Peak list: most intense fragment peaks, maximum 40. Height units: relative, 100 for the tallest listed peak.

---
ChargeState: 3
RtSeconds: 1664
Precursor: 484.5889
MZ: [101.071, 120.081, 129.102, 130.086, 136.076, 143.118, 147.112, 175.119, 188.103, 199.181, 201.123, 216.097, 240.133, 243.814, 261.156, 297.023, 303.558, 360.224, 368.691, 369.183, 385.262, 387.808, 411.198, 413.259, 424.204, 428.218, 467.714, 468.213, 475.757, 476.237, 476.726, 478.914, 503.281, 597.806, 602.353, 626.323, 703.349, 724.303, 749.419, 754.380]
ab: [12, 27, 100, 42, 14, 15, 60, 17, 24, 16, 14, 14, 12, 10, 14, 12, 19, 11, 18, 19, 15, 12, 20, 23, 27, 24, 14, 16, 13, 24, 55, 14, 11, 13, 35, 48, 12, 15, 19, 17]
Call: KEMADKFVEAGVK, good
Calculated monoisotopic mass: 1450.7490 Da
Share of listed intensity explained: 38%
Bonds covered: 5 of 12
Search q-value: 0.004
Source protein: Serine/threonine-protein phosphatase CPPED1 (CPPED1, Q58DC0)
Location: 228-240
Organism: Bos taurus
Neutral mass: 1450.745 Da
Stretches of unproven order: K1-E2, M3-K6, E9-V12
Annotation: 120.08 immonium F, 129.10 y1-H2O+, 130.09 y1-NH3+, 147.11 y1+, 240.13 b2-H2O+, 478.91 precursor-NH3+++, 503.28 y5+, 597.81 y11++, 602.35 y6+, 703.35 b6+, 749.42 y7+

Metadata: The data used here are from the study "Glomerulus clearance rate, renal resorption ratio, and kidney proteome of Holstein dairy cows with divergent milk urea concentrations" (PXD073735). The sample was obtained from Bos taurus. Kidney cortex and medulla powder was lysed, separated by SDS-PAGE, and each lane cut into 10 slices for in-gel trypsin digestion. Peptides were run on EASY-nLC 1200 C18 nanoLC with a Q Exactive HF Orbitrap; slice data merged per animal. Sample conditions: strain: German Holstein; material: kidney cortex and medulla; medium: total mixed ration, 15% crude protein. Protease for the digest: trypsin. Instrument of acquisition: Q Exactive HF.